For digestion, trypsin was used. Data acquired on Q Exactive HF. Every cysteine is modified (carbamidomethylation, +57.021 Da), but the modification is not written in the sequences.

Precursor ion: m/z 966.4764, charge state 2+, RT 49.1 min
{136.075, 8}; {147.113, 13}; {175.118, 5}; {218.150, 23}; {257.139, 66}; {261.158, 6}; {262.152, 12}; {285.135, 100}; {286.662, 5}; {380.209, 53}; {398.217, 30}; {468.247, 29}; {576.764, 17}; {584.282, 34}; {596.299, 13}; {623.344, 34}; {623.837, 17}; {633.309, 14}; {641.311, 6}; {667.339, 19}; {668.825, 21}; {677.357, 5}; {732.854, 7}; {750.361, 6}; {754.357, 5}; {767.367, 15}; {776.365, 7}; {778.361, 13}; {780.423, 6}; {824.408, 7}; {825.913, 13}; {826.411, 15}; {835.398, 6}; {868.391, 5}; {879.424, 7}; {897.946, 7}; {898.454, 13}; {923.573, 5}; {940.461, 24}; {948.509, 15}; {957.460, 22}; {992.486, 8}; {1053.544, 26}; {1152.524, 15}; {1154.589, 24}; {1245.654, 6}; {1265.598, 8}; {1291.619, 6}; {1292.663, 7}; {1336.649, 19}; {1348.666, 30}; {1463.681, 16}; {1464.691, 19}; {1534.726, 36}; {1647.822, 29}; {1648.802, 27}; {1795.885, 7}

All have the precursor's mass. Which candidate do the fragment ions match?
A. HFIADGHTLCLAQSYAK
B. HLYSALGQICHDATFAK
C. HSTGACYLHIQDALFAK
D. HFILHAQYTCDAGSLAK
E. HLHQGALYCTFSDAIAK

Candidate A: HFIADGHTLCLAQSYAK.

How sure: confident
Marked peaks: 285.135 (b2+); 257.139 (a2+); 380.209 (b3-H2O+); 1534.726 (y14+); 584.282 (b5+); 1348.666 (y12+); 398.217 (b3+); 1647.822 (y15+); 468.247 (y4+); 1053.544 (y9+); 940.461 (y8+); 1154.589 (y10+); 218.150 (y2+); 957.460 (parent-H2O++); 668.825 (b12++); 667.339 (y6+); 1336.649 (b12+); 1464.691 (b13+); 576.764 (b10++); 1463.681 (y13+); 1152.524 (b10+); 767.367 (b14-H2O++); 633.309 (b11++); 898.454 (y16++ isotope); 778.361 (b7+); 147.113 (y1+); 596.299 (y5+); 1265.598 (b11+); 992.486 (b9+); 136.075 (imm Y); 897.946 (y16++); 776.365 (b14++); 824.408 (y15++); 732.854 (b13++); 780.423 (y7+); 641.311 (b6+); 261.158 (internal FI)